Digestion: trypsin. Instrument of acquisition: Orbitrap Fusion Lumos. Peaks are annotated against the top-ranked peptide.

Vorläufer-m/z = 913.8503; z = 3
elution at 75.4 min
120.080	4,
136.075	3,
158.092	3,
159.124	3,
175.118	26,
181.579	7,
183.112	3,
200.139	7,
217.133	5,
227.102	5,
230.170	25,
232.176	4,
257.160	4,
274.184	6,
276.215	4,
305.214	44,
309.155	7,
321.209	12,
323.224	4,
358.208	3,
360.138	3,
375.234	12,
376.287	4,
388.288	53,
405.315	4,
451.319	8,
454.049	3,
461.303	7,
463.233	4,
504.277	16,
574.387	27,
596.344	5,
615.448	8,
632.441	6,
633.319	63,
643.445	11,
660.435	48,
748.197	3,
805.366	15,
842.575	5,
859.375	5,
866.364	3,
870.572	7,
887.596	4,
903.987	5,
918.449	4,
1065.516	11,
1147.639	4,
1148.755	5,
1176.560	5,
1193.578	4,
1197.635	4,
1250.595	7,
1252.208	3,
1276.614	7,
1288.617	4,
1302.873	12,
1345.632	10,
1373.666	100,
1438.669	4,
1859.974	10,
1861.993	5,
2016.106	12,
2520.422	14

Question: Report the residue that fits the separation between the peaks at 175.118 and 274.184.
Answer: The match is valine (V): gap 99.066, residue mass 99.068.

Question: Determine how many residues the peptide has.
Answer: A total of 18 residues.

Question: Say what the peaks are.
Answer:
175.118	y(1)
274.184	y(2)
375.234	y(3)
504.277	y(4)
633.319	y(5)
805.366	y(7)
918.449	y(8)
1065.516	y(9)
1193.578	y(10)
660.435	b(3)
870.572	b(5)
1302.873	b(6)
158.092	y(1)-17
257.160	y(2)-17
358.208	y(3)-17
1176.560	y(10)-17
1276.614	y(11)-64
1373.666	y(12)-64
2016.106	y(15)-64
200.139	a(2)
632.441	a(3)
842.575	a(5)
360.138	EET internal
643.445	LK[+304.2071]P internal
120.080	imm F
305.214	intact tag

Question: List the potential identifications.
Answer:
- NLK[+304.2071]PIK[+304.2071]PM[+15.9949]QFLGDEETVR (strong, 90%)
- NLK[+304.2071]PIK[+304.2071]P[+15.9949]MQFLGDEETVR (very weak, 10%)